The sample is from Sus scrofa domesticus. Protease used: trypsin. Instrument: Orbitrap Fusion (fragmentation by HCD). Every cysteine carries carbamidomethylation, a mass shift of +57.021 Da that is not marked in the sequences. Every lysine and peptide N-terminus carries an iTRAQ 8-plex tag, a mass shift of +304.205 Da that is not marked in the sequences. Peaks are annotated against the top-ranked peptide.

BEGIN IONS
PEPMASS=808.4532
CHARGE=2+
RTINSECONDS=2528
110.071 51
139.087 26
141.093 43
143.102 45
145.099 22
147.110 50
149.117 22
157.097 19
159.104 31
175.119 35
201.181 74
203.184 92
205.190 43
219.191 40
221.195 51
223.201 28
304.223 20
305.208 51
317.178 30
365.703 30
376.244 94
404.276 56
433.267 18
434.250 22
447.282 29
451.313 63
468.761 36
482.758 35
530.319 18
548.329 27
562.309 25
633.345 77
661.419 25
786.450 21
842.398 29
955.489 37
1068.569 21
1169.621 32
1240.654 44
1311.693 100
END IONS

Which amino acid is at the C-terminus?
It is arginine (R).

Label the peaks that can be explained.
175.119 -> y1+ +R | 842.398 -> y8+ | 955.489 -> y9+ +I | 1068.569 -> y10+ +I | 1169.621 -> y11+ +T | 1240.654 -> y12+ +A | 376.244 -> b1+ +A | 447.282 -> b2+ +A | 548.329 -> b3+ +T | 661.419 -> b4+ +I | 530.319 -> b3-H2O+

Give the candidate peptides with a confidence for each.
AATIIYTSGTTGR (very high, 99%)

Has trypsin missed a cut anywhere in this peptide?
No, none.

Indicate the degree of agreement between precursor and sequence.
By calculation the m/z is 808.4515, which means an error of +2.1 ppm.

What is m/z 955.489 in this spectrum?
The peak at m/z 955.489 comes from y9+, that is, the last 9 residues (IYTSGTTGR), charge 1+.